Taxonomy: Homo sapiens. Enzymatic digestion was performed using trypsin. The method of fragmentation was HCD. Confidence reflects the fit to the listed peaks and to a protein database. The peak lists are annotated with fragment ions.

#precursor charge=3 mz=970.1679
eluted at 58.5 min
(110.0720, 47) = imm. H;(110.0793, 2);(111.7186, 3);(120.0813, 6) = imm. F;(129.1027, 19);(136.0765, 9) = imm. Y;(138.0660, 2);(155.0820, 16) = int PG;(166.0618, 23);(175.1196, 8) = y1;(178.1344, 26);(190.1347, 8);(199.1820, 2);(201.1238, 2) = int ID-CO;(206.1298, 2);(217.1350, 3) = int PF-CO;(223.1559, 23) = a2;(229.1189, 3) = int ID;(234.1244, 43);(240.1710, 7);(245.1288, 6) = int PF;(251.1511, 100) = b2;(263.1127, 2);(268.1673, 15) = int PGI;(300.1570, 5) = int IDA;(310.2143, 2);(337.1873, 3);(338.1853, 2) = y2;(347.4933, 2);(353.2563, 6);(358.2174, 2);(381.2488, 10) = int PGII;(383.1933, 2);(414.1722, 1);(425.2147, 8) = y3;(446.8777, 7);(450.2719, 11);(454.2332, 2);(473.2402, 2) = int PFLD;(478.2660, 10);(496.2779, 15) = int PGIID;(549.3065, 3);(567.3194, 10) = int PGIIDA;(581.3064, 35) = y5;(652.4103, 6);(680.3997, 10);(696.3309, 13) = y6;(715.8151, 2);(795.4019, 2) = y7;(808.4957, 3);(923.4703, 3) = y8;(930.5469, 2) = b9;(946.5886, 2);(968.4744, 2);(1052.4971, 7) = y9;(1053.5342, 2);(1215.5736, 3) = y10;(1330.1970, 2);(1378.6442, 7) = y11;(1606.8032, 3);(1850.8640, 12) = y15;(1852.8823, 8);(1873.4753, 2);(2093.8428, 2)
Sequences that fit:
#1 LHPGIIDAIKPFLDYYEQVDGVSYR, 99%
Modifications: none
Calculated monoisotopic mass: 2907.4807 Da
From protein: Torsin-1B (TOR1B, O14657)
Taxon: Homo sapiens
Residues whose order the peaks leave open: L1-H2, P3-I9, P11-D14, G21-V22